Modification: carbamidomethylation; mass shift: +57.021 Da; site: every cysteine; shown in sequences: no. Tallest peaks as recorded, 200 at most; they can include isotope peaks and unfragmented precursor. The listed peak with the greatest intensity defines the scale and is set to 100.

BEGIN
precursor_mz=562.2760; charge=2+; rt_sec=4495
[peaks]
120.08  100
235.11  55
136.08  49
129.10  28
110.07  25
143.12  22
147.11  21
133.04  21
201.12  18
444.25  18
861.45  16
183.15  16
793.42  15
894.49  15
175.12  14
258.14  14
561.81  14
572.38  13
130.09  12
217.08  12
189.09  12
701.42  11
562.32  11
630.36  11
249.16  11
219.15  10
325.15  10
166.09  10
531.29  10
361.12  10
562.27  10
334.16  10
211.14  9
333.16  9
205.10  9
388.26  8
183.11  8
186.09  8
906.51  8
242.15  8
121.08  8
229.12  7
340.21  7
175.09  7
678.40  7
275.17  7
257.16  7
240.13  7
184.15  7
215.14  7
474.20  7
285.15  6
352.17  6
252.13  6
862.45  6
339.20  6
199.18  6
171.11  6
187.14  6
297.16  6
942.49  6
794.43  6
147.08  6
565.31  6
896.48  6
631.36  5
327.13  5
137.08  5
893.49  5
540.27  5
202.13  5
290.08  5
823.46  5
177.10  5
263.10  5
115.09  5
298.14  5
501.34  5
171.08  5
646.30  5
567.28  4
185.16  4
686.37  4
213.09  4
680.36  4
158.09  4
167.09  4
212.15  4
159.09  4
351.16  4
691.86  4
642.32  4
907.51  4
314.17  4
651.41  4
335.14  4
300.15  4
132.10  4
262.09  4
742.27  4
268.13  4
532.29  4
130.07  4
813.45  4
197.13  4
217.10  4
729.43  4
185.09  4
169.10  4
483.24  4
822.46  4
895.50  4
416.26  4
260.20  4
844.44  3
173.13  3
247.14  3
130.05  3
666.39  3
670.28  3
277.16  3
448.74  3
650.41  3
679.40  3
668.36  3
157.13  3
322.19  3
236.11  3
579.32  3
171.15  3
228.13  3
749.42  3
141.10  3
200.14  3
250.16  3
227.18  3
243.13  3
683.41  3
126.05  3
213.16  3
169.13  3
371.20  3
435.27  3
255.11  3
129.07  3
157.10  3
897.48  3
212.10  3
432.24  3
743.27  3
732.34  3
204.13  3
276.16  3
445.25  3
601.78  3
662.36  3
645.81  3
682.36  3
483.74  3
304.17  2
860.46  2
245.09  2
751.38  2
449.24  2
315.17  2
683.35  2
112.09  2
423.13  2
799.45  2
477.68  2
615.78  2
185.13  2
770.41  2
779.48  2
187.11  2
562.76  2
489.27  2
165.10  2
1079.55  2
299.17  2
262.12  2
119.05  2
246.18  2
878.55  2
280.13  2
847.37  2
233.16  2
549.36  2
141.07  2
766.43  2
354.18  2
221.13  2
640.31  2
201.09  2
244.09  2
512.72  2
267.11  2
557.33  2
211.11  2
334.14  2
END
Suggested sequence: DFCEALLQK
Conf.: almost certain, 99%
Also possible: none
Modifications: only the fixed ones | Calculated mass: 1122.5379 Da | Bond coverage: 7 of 8 | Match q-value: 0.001 | Protein match: Rhodopsin kinase GRK1 (GRK1, P28327) | Protein positions: 422-430 | Taxon: Bos taurus | Measured neutral mass: 1122.537 Da
Peak labels:
- 120.08: immonium F
- 121.08: immonium F 13C
- 129.10: y1-H2O
- 130.09: y1-NH3
- 133.04: immonium C(cam)
- 147.11: y1
- 235.11: a2
- 236.11: a2 13C
- 245.09: b2-H2O
- 257.16: y2-H2O
- 258.14: y2-NH3
- 263.10: b2
- 275.17: y2
- 314.17: EAL internal
- 361.12: CEA internal
- 388.26: y3
- 423.13: b3
- 474.20: CEAL internal
- 501.34: y4
- 572.38: y5
- 683.41: y6-H2O
- 701.42: y6
- 861.45: y7
- 862.45: y7 13C
Apparently also in the isolation window: SEIDLYNIR, charge 2, m/z 561.79; its peaks: y1 175.12, b2 217.08, y4 565.31, y5 678.40, y6 793.42, y7 906.51

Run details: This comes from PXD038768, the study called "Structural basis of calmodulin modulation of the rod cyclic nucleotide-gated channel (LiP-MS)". Material from Bos taurus was analysed. Rod outer segments in LiP buffer, calmodulin titration, 5 min proteinase K or water, boiled, deoxycholate, TCEP/iodoacetamide, trypsin/Lys-C, C18 cleanup; Easy-nLC 1200 C18 120 min gradient, Orbitrap Exploris 480, 41-window DIA; pooled DDA for library. Proteins were cut into peptides with trypsin. Which instrument and fragmentation? Orbitrap Exploris 480 and HCD.